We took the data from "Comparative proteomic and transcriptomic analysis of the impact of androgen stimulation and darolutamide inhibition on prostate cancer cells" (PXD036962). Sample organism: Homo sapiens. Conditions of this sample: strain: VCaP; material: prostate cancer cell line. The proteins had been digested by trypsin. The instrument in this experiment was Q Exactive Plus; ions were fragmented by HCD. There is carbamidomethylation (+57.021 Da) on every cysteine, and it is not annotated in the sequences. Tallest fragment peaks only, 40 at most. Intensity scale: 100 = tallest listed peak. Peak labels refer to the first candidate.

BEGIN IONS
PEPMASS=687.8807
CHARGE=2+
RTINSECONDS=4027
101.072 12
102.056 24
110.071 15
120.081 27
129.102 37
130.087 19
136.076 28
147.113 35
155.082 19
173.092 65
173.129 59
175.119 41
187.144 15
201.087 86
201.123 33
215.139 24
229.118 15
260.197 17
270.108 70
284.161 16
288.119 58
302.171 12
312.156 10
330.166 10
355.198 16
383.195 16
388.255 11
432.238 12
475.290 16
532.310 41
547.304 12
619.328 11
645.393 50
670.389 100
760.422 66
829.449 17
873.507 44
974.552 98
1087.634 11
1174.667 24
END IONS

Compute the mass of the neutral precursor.
1373.747 Da; that is (m/z − 1.00728) times 2.

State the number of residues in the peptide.
Peptide length = 13 residues.

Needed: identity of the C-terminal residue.
The residue is lysine (K).

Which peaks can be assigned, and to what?
y1 = 147.113; y2 = 260.197; y3 = 388.255; y4 = 475.290; y5 = 532.310; y6 = 645.393; y7 = 760.422; y8 = 873.507; y9 = 974.552; y10 = 1087.634; y11 = 1174.667; b2 = 201.087; b3 = 288.119; y1-18 = 129.102; y1-17 = 130.087; b3-18 = 270.108; b4-18 = 383.195; a2 = 173.092; int. SI-28 = 173.129; int. IT-28 = 187.144; int. SI = 201.123; int. IT = 215.139; int. LD = 229.118; int. SIT-18 = 284.161; int. SIT = 302.171; int. ESI-18 = 312.156; int. ESI = 330.166; imm Q = 101.072; imm E = 102.056

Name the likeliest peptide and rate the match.
AESITLDLGSQIK
Match probability: 99%